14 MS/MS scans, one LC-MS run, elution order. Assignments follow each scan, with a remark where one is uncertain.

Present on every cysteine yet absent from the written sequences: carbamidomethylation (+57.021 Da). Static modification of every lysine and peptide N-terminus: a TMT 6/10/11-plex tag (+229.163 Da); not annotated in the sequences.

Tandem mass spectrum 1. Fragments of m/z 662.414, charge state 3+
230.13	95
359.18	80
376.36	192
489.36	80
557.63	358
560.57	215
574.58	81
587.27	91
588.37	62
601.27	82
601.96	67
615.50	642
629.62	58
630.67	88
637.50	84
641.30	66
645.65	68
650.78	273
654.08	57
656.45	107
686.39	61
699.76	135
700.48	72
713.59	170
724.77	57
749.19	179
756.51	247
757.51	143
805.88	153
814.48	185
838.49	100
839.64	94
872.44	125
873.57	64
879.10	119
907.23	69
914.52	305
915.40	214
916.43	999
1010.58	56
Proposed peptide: EVQ[Deamidated]VGEKPVAIK (very likely)
Modified residues: deamidation on Q3; Cleavages seen: 8 of 11; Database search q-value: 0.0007; From protein: 40S ribosomal protein S15-3 (PAPYR_5395, A0ABQ8UHZ8); Species: Paratrimastix pyriformis
Explained peaks:
- b(1), 359.18
- y(1), 376.36
- y(2), 489.36
- y(6)(2+), 557.63
- b(3), 587.27
- b(7)(2+), 615.50
- y(8)(2+), 650.78
- prec-H2O(3+), 656.45
- b(4), 686.39
- y(9)(2+), 699.76
- b(9)(2+), 713.59
- b(10)(2+), 749.19
- y(5), 756.51
- y(5) iso1, 757.51
- y(11)(2+), 814.48
- b(6), 872.44
- b(6) iso1, 873.57

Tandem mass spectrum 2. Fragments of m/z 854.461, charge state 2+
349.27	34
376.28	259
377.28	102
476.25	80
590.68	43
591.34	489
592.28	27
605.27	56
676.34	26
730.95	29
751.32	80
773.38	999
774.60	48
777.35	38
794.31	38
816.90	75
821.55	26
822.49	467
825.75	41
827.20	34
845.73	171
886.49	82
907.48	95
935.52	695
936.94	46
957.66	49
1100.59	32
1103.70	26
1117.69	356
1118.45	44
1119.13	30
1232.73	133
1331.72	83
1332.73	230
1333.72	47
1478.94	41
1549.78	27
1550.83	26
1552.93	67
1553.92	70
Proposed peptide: FVDCAIPANN[Deamidated]K (very likely) or FVDCAIPAN[Deamidated]NK (long shot)
Modified residues: deamidation on N10; Cleavages seen: 9 of 10; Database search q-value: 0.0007; From protein: Small ribosomal subunit protein uS2 (PAPYR_6278, A0ABQ8UFG5); Species: Paratrimastix pyriformis
Explained peaks (top candidate):
- a(1), 349.27
- y(1), 376.28
- b(2), 476.25
- b(3), 591.34
- b(3) iso1, 592.28
- y(3), 605.27
- y(4), 676.34
- b(4), 751.32
- y(5), 773.38
- b(5), 822.49
- prec-H2O(2+), 845.73
- y(6), 886.49
- a(6), 907.48
- b(6), 935.52
- y(7), 957.66
- y(8)-NH3, 1100.59
- b(8), 1103.70
- y(8), 1117.69
- y(9), 1232.73
- y(10), 1331.72
- b(10), 1332.73
- b(10) iso1, 1333.72

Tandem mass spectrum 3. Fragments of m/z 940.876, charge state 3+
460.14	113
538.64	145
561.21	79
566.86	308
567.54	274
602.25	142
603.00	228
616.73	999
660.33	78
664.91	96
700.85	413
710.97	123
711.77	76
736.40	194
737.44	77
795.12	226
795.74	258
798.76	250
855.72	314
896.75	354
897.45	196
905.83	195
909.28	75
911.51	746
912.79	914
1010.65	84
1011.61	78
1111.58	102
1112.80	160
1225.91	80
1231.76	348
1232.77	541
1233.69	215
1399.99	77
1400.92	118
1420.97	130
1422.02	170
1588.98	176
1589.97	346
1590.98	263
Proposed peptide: LQQHPIEGVPAPVLTVPQQAQIAR isolated at M+1 (very likely)
Modified residues: only the fixed ones; Cleavages seen: 10 of 23; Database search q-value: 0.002; From protein: Exportin-1/Importin-beta-like domain-containing protein (PAPYR_7513, A0ABQ8UFC4); Species: Paratrimastix pyriformis
Explained peaks:
- b(7)(2+), 538.64
- b(8)(2+), 566.86
- b(9)(2+), 616.73
- b(10)(2+), 664.91
- b(11)(2+), 700.85
- y(13)(2+), 710.97
- b(4), 736.40
- b(4) iso1, 737.44
- y(15)(2+), 795.12
- b(13)(2+), 798.76
- b(15)-H2O(2+), 896.75
- b(15)(2+), 905.83
- y(8), 911.51
- y(9), 1010.65
- y(10), 1111.58
- b(9), 1231.76
- b(11), 1399.99
- y(13), 1420.97
- y(15), 1588.98

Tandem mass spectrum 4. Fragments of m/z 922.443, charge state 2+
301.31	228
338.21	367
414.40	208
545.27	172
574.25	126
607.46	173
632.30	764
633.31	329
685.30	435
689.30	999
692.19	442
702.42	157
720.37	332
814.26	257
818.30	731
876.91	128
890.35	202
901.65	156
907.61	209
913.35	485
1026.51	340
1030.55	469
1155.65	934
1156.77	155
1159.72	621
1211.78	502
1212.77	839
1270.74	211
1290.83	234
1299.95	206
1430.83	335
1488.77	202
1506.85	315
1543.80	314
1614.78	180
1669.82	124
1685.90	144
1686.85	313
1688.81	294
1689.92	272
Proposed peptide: ALCDQ[Deamidated]VIEMSEYR (near certain)
Modified residues: deamidation on Q5; Cleavages seen: 10 of 12; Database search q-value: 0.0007; From protein: Nucleolar protein 58 (PAPYR_4660, A0ABQ8URK7); Species: Paratrimastix pyriformis
Explained peaks:
- b(1), 301.31
- y(2), 338.21
- b(2), 414.40
- b(3), 574.25
- y(5), 685.30
- b(4), 689.30
- y(6), 814.26
- b(5), 818.30
- prec-H2O(2+), 913.35
- y(8), 1026.51
- b(7), 1030.55
- y(9), 1155.65
- y(9) iso1, 1156.77
- b(8), 1159.72
- y(10), 1270.74
- b(9), 1290.83
- y(11), 1430.83
- b(11)-H2O, 1488.77
- b(11), 1506.85
- y(12), 1543.80
- b(12), 1669.82

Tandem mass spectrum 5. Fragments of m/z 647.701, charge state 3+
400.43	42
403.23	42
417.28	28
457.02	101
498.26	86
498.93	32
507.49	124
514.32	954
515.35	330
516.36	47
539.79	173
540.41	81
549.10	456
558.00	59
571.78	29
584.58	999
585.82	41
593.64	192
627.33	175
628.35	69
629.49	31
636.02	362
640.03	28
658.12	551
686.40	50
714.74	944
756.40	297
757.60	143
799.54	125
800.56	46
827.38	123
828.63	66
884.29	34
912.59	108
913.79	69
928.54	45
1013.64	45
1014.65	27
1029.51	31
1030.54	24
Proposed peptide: EVDIIITTAQ[Deamidated]IPNQR (near certain)
Modified residues: deamidation on Q10; Cleavages seen: 9 of 14; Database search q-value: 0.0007; From protein: NAD(P) transhydrogenase, mitochondrial (PAPYR_8461, B0F474); Species: Paratrimastix pyriformis
Explained peaks:
- y(3), 417.28
- b(6)(2+), 457.02
- b(7)-H2O(2+), 498.26
- b(7)(2+), 507.49
- y(4), 514.32
- b(8)-H2O(2+), 549.10
- b(8)(2+), 558.00
- y(10)(2+), 571.78
- b(9)-H2O(2+), 584.58
- b(9)(2+), 593.64
- y(5), 627.33
- b(10)(2+), 658.12
- b(4), 686.40
- b(11)(2+), 714.74
- y(6), 756.40
- b(5), 799.54
- b(5) iso1, 800.56
- y(7), 827.38
- b(6), 912.59
- y(8), 928.54
- b(7), 1013.64
- b(7) iso1, 1014.65
- y(9), 1029.51
- y(9) iso1, 1030.54

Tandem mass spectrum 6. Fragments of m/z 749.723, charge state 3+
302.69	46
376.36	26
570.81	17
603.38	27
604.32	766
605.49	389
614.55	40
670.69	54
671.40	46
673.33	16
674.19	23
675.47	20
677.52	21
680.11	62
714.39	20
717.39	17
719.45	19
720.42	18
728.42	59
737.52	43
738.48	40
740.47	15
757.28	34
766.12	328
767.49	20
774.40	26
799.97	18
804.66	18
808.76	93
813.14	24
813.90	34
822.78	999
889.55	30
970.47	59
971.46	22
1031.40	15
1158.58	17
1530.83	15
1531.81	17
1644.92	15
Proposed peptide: MMLDSYSTSLN[Deamidated]GIPMK (near certain)
Modified residues: deamidation on N11; Cleavages seen: 7 of 15; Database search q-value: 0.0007; From protein: Integral membrane protein (PAPYR_4667, A0ABQ8ULN5); Species: Paratrimastix pyriformis
Explained peaks:
- y(3)(2+), 302.69
- y(1), 376.36
- y(3), 604.32
- y(3) iso1, 605.49
- b(9)-H2O(2+), 614.55
- b(10)(2+), 680.11
- b(11)-H2O(2+), 728.42
- b(11)(2+), 737.52
- b(12)(2+), 766.12
- y(5), 774.40
- b(13)(2+), 822.78
- y(6), 889.55
- b(6), 970.47
- b(6) iso1, 971.46
- b(8), 1158.58
- b(12), 1530.83
- b(12) iso1, 1531.81

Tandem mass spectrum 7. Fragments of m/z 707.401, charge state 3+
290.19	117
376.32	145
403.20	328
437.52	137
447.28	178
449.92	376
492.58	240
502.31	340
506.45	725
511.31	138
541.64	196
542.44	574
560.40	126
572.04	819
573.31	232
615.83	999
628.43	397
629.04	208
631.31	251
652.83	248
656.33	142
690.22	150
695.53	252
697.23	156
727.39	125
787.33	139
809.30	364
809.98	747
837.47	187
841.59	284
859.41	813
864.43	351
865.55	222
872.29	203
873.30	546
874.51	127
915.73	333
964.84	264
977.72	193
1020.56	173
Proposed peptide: LTPTAQGLMLYQAVIDR isolated at M+1 (near certain)
Modified residues: only the fixed ones; Cleavages seen: 9 of 16; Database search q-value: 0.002; From protein: PH domain-containing protein (PAPYR_2006, A0ABQ8USC6); Species: Paratrimastix pyriformis
Explained peaks:
- y(2), 290.19
- y(3), 403.20
- b(7)(2+), 449.92
- y(4), 502.31
- b(8)(2+), 506.45
- b(9)(2+), 572.04
- y(5), 573.31
- b(10)(2+), 628.43
- b(13)(2+), 809.30
- b(6), 841.59
- b(14)(2+), 859.41
- y(7), 864.43
- y(7) iso1, 865.55
- b(15)(2+), 915.73

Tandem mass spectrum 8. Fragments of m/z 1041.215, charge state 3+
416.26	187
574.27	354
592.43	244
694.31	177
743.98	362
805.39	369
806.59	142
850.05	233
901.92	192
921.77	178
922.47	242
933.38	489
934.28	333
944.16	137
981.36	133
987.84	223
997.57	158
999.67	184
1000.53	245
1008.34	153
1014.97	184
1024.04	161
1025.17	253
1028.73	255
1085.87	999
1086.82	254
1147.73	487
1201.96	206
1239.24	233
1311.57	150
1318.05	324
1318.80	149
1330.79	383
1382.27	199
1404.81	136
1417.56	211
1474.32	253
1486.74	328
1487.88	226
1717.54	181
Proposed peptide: GLCVLNLTTEGVTESGITIQCASAGALR isolated at M+1 (very likely)
Modified residues: only the fixed ones; Cleavages seen: 10 of 27; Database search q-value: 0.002; From protein: Plant auxin-responsive GH3 (PAPYR_1799, A0ABQ8UTE5); Species: Paratrimastix pyriformis
Explained peaks:
- y(4), 416.26
- y(6), 574.27
- b(12)(2+), 743.98
- y(8), 805.39
- y(8) iso1, 806.59
- b(14)-H2O(2+), 850.05
- y(9), 933.38
- y(9) iso1, 934.28
- b(17)(2+), 987.84
- b(7), 999.67
- b(19)-H2O(2+), 1085.87
- y(11), 1147.73
- b(23)(2+), 1318.05
- b(10), 1330.79
- y(14), 1404.81
- b(26)(2+) or y(27)(2+), 1417.56
- b(12), 1486.74
- b(12) iso1, 1487.88

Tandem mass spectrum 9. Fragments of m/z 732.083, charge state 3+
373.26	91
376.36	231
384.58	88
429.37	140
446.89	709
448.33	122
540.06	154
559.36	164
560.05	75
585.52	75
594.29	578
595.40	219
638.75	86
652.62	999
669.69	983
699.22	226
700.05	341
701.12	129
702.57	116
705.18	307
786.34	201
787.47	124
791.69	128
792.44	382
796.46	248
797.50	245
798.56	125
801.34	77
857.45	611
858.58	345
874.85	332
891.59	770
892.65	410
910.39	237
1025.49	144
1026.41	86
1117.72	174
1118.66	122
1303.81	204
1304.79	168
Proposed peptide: AAN[Deamidated]VTVAPYWPSLFAK (toss-up)
Explained peaks:
- y(1), 376.36
- y(2)-H2O or b(7)(2+), 429.37
- b(9)(2+), 559.36
- y(3), 594.29
- y(3) iso1, 595.40
- b(10)(2+), 652.62
- y(9)(2+), 669.69
- y(10)(2+), 705.18
- b(6), 786.34
- b(6) iso1, 787.47
- b(13)(2+), 801.34
- b(7), 857.45
- b(7) iso1, 858.58
- b(14)(2+), 874.85
- y(6), 891.59
- y(6) iso1, 892.65
- b(15)(2+), 910.39
- b(9), 1117.72
- b(9) iso1, 1118.66
- b(10), 1303.81
- b(10) iso1, 1304.79

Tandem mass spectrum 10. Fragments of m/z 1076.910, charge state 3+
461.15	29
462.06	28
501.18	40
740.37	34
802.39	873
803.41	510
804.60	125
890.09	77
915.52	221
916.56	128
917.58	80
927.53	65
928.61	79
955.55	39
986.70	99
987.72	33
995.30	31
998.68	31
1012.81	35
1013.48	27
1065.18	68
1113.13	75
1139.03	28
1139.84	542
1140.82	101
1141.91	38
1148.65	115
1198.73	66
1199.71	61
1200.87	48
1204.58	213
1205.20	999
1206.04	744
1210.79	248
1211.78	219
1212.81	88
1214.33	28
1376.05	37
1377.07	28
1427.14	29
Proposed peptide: AAEPAASQALAPAASQIM[Oxidation]DISALPMLTQGR isolated at M+3 (very likely)
Modified residues: oxidation on M18; Cleavages seen: 9 of 29; From protein: 6-deoxyerythronolide-B synthase EryA1 (PAPYR_2110, A0ABQ8UUU9); Species: Paratrimastix pyriformis
Explained peaks:
- y(4), 461.15
- b(3), 501.18
- b(6), 740.37
- y(7), 802.39
- y(7) iso1, 803.41
- y(8), 915.52
- y(8) iso1, 916.56
- a(8), 927.53
- b(8), 955.55
- y(9), 986.70
- y(9) iso1, 987.72
- a(9), 998.68
- b(10), 1139.84
- b(10) iso1, 1140.82
- b(11), 1210.79
- b(11) iso1, 1211.78

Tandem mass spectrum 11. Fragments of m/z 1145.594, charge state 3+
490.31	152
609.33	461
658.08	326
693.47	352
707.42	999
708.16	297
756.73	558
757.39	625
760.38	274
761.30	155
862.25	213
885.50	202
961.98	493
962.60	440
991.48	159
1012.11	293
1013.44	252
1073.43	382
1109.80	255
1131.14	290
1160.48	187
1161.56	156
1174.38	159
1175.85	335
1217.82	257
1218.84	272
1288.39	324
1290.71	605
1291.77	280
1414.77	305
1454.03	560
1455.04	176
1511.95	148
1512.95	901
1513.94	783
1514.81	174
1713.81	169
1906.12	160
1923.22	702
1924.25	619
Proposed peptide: IFHEEQFGPVVPICVYN[Deamidated]SVQTPLDFIR (likely) or IFHEEQFGPVVPICVYNSVQ[Deamidated]TPLDFIR (long shot)
Explained peaks (top candidate):
- b(2), 490.31
- b(9)(2+), 658.08
- b(10)(2+), 707.42
- b(4), 756.73
- b(11)(2+), 757.39
- y(6), 760.38
- y(6) iso1, 761.30
- b(13)(2+), 862.25
- b(5), 885.50
- y(16)(2+), 961.98
- b(15)(2+), 991.48
- b(16)(2+), 1073.43
- y(19)(2+), 1109.80
- b(18)(2+), 1174.38
- y(10), 1175.85
- b(8), 1217.82
- y(11), 1290.71
- y(11) iso1, 1291.77
- y(12), 1454.03
- y(12) iso1, 1455.04
- b(11), 1512.95
- b(11) iso1, 1513.94
- y(16)-NH3, 1906.12
- y(16), 1923.22
- y(16) iso1, 1924.25

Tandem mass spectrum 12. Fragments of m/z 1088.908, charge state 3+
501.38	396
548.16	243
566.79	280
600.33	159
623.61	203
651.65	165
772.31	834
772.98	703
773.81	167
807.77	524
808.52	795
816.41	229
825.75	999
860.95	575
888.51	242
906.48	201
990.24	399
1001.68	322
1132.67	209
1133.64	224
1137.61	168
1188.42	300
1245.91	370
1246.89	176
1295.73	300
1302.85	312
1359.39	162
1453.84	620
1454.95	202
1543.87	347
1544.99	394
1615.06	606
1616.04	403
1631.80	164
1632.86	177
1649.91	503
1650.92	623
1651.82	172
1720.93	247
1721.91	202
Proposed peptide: LTGVSSNIMLGQIAPVGTGTFDTLLDEER isolated at M+1 (near certain)
Modified residues: only the fixed ones; Cleavages seen: 13 of 28; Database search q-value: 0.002; From protein: DNA-directed RNA polymerase subunit (PAPYR_1390, A0ABQ8USU9); Species: Paratrimastix pyriformis
Explained peaks:
- b(3), 501.38
- y(4), 548.16
- b(4), 600.33
- b(10)(2+), 623.61
- b(14)(2+), 807.77
- y(15)-H2O(2+), 816.41
- y(15)(2+), 825.75
- y(16)(2+), 860.95
- b(7), 888.51
- b(16)(2+), 906.48
- b(8), 1001.68
- b(9), 1132.67
- y(9), 1137.61
- y(22)(2+), 1188.42
- y(11), 1295.73
- b(11), 1302.85
- y(13), 1453.84
- y(13) iso1, 1454.95
- b(13), 1543.87
- b(14), 1615.06
- b(14) iso1, 1616.04
- y(15)-H2O, 1631.80
- y(15)-H2O iso1, 1632.86
- y(15), 1649.91
- y(15) iso1, 1650.92
- y(16), 1720.93
- y(16) iso1, 1721.91

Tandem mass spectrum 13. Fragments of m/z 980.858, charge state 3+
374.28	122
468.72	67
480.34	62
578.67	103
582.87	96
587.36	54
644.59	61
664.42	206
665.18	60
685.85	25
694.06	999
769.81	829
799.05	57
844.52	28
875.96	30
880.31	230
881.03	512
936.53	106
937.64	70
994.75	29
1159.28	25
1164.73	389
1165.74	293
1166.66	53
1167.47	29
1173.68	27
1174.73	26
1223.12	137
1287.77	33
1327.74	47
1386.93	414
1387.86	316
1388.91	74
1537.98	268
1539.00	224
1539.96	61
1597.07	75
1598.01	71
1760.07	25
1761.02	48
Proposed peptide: IMLADGETINVPLYPM[Oxidation]PPYVSAFR isolated at M+1 (likely) or IM[Oxidation]LADGETINVPLYPMPPYVSAFR isolated at M+1 (long shot)
Explained peaks (top candidate):
- y(8)(2+), 468.72
- y(4), 480.34
- b(3), 587.36
- b(10)(2+), 644.59
- b(11)(2+), 694.06
- b(13)(2+), 799.05
- b(14)(2+), 880.31
- y(8), 936.53
- y(8) iso1, 937.64
- b(9), 1173.68
- b(10), 1287.77
- b(11), 1386.93
- b(11) iso1, 1387.86
- b(13), 1597.07
- b(13) iso1, 1598.01
- b(14), 1760.07

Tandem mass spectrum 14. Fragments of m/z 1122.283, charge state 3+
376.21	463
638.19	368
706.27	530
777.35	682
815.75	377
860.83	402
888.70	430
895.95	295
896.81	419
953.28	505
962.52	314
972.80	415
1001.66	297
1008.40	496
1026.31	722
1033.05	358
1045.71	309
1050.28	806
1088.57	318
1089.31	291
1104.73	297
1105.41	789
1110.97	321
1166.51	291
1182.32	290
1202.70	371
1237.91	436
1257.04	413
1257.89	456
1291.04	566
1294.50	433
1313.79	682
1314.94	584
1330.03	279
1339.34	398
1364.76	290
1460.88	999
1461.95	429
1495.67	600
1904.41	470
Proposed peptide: TLTELTLSSVGSEDAGIFPLAAAIAENSK isolated at M+1 (very likely)
Modified residues: only the fixed ones; Cleavages seen: 13 of 28; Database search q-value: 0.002; From protein: Protein-serine/threonine phosphatase (PAPYR_11856, A0ABQ8U5L6); Species: Paratrimastix pyriformis
Explained peaks:
- y(1), 376.21
- y(4), 706.27
- y(5), 777.35
- y(14)(2+), 815.75
- b(6), 888.70
- b(16)(2+), 895.95
- b(7), 1001.66
- b(18)(2+), 1026.31
- y(19)(2+), 1045.71
- b(8), 1088.57
- b(21)(2+), 1166.51
- y(22)(2+), 1182.32
- b(23)(2+), 1237.91
- b(24)(2+), 1294.50
- y(11), 1313.79
- y(11) iso1, 1314.94
- b(25)(2+), 1330.03
- y(12), 1460.88
- y(12) iso1, 1461.95

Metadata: Organism of origin: Paratrimastix pyriformis. Sample details: material: cells; tmt channels: differential centrifugation subcellular fractions (LOPIT). Proteins were proteolysed with trypsin. MS instrument: Orbitrap Fusion | fragmentation: CID. Fragment tolerance: 0.5 m/z.